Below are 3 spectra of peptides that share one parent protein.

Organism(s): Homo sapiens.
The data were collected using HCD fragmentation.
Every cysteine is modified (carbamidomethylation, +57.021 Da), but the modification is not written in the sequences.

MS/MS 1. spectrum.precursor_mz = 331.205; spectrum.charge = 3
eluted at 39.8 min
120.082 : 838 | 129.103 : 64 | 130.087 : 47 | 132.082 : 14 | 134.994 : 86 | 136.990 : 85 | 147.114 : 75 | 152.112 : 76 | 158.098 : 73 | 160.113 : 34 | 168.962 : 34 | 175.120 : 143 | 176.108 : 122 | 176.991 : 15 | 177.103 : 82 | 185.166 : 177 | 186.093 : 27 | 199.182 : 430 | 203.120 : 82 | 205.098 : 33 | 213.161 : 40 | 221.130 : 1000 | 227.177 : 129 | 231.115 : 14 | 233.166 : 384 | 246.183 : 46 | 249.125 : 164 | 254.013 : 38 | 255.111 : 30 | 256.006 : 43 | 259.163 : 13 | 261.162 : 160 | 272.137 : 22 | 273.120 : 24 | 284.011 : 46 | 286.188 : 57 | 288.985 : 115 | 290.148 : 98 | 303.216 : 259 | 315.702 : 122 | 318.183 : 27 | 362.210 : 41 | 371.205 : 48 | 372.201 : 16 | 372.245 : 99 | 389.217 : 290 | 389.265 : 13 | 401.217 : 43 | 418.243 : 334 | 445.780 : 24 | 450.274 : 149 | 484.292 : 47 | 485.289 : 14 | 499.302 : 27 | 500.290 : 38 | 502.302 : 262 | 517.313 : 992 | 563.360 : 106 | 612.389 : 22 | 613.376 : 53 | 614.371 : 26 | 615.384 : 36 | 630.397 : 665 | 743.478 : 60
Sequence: TFLLVDRK (very strong)
Peak annotations: y1+ (147.114); y2+ (303.216); y2++ (152.112); y3+ (418.243); y4+ (517.313); y4++ (259.163); y5+ (630.397); y5++ (315.702); y6+ (743.478); y6++ (372.245); y7++ (445.780); b2+ (249.125); b3+ (362.210); y1-H2O+ (129.103); y1-NH3+ (130.087); y2-NH3+ (286.188); y3-NH3+ (401.217); y4-H2O+ (499.302); y4-NH3+ (500.290); y5-H2O+ (612.389); y5-NH3+ (613.376); b2-H2O+ (231.115); a2+ (221.130); LV-CO internal (185.166); LL-CO internal (199.182); LV internal (213.161); LL internal (227.177); FL-CO internal (233.166); FL internal (261.162); DR internal (272.137); VDR internal (371.205); LVDR internal (484.292); F immonium (120.082)

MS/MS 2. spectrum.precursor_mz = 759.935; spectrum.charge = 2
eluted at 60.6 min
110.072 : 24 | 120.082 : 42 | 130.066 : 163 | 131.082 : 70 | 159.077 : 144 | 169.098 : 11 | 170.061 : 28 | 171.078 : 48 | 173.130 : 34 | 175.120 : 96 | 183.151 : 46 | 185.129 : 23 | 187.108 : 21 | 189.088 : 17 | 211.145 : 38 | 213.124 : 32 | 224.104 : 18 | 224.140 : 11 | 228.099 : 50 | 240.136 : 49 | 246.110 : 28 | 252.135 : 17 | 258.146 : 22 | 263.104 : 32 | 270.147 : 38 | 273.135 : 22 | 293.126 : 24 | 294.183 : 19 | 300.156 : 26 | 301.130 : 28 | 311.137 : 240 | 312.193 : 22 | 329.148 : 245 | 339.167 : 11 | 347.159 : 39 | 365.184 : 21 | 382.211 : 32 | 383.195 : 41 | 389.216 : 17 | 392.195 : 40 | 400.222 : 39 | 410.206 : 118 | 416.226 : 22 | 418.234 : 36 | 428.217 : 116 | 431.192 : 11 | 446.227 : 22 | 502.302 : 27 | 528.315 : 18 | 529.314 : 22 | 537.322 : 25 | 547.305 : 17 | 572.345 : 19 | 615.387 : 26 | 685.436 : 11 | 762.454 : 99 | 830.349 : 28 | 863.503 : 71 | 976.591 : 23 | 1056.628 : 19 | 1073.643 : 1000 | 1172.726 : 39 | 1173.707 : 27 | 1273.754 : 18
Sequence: SASTVPLTFLLVDR (very strong)
Peak annotations: y1+ (175.120); y3+ (389.216); y4+ (502.302); y5+ (615.387); y6+ (762.454); y7+ (863.503); y8+ (976.591); y9+ (1073.643); y9++ (537.322); y11+ (1273.754); b2+ (159.077); b3+ (246.110); b4+ (347.159); b5+ (446.227); y9-H2O++ (528.315); b3-H2O+ (228.099); b4-H2O+ (329.148); b5-H2O+ (428.217); a2+ (131.082); a5+ (418.234); ST-H2O internal (171.078); PL-CO internal (183.151); ST internal (189.088); PL internal (211.145); PLT-H2O internal (294.183); PLT internal (312.193); PLTFL internal (572.345); PLTFLL internal (685.436); F immonium (120.082)

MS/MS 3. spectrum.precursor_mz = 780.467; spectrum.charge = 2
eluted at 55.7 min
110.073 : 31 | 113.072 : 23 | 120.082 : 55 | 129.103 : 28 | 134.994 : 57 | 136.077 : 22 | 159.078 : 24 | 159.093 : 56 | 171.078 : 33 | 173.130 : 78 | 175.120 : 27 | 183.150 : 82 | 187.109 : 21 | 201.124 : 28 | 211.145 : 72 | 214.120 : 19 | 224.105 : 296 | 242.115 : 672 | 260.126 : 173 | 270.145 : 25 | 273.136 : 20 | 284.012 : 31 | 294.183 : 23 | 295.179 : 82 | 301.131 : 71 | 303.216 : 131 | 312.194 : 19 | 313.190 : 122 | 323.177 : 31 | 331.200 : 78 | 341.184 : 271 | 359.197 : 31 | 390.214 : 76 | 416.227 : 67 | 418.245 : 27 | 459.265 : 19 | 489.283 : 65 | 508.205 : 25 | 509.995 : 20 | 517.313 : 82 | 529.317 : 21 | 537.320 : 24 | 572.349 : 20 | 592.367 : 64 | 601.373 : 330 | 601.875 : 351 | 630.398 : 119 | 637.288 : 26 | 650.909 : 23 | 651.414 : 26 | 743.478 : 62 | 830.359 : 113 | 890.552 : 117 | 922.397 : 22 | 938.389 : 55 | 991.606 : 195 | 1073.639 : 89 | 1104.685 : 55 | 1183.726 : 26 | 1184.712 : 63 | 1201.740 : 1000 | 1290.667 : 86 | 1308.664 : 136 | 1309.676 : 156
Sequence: ASTVPLTFLLVDRK (very strong)
Peak annotations: y2+ (303.216); y3+ (418.245); y4+ (517.313); y5+ (630.398); y6+ (743.478); y7+ (890.552); y8+ (991.606); y9+ (1104.685); y10+ (1201.740); y10++ (601.373); y11++ (650.909); b2+ (159.078); b3+ (260.126); b4+ (359.197); y1-H2O+ (129.103); y10-H2O+ (1183.726); y10-NH3+ (1184.712); y10-H2O++ (592.367); b3-H2O+ (242.115); b4-H2O+ (341.184); a4+ (331.200); TV-CO internal (173.130); PL-CO internal (183.150); TV internal (201.124); PL internal (211.145); PLT-H2O internal (294.183); PLT internal (312.194); PLTF internal (459.265); PLTFL internal (572.349); F immonium (120.082); y10++ isotope (601.875); y11++ isotope (651.414)

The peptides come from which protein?
Ret finger protein-like 3 (RFPL3, O75679).

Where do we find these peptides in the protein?
SASTVPLTFLLVDR (227-240), ASTVPLTFLLVDRK (228-241), TFLLVDRK (234-241).

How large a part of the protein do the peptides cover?
5% (15 of 317 residues).